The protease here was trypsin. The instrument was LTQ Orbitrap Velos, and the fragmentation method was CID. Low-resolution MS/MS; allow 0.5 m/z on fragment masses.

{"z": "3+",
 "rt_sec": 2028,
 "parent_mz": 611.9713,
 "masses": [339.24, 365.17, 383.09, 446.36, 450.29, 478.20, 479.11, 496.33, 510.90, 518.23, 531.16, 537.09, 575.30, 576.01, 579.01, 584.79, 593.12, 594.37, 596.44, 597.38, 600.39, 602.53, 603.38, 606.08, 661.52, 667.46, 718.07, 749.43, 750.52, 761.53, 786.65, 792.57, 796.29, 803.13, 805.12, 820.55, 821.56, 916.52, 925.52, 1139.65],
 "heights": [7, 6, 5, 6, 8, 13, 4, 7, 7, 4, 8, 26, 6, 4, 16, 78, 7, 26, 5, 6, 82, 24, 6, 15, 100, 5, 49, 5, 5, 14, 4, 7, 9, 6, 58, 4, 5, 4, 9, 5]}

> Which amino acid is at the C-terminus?
R, that is, arginine.

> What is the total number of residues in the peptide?
16 residues in total.

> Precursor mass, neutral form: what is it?
Using (m/z − 1.00728) × 3, the mass is 1832.892 Da.

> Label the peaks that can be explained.
661.52 y11^2, 805.12 y14^2, 718.07 y12^2, 537.09 y14^3, 579.01 b11^2, 606.08 p-18^3, 761.53 y13^2, 925.52 b9-18, 450.29 y3, 510.90 y8^2, 496.33 b5-17, 339.24 y5^2, 792.57 y6, 446.36 y7^2, 575.30 y9^2, 597.38 b6-17, 667.46 b7-18, 383.09 b4-17, 596.44 b6-18

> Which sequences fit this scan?
QPSSLTAEEVDNIM(ox)KR
Reliability: 99%